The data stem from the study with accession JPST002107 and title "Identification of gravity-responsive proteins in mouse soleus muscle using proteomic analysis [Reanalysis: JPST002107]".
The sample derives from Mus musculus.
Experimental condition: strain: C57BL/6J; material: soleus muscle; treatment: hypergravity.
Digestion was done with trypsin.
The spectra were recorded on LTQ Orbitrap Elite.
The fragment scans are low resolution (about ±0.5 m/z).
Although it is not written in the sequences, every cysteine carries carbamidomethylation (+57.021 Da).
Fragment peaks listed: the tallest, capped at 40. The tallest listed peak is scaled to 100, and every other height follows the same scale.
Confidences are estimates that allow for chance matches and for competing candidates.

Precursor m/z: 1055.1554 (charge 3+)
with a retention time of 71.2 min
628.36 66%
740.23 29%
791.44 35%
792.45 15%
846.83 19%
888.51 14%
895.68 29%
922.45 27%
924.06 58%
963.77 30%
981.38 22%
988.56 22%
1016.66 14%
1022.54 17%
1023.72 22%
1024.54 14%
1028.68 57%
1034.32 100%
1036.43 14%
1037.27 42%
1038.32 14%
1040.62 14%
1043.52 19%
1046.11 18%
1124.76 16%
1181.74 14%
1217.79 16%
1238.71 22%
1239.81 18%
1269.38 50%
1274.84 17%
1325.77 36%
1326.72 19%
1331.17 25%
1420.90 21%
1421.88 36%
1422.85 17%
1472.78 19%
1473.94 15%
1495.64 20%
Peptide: CDIDIR(+0.98)KDLYANNVM(+15.99)SGGTTMYPGIADR
How sure: very low
Close rivals: CDIDIRKDLYAN(+0.98)NVM(+15.99)SGGTTMYPGIADR (very low); CDIDIRKDLYANN(+0.98)VM(+15.99)SGGTTMYPGIADR (very low)
Positional isomers that this scan does not fully resolve.
Neutral mass: 3162.444 Da
Fragment matches (top candidate): 628.36 [y6+], 1325.77 [y13+], 791.44 [y7+], 963.77 [b16++ or y26+++], 740.23 [b12++], 922.45 [y8+], 1023.72 [y9+], 1238.71 [y12+], 1495.64 [b27++], 1472.78 [y14+], 846.83 [b14++], 1326.72 [y13+ 13C], 1239.81 [y12+ 13C], 1124.76 [y10+], 792.45 [y7+ 13C], 1473.94 [y14+ 13C], 1024.54 [y9+ 13C], 1181.74 [y11+]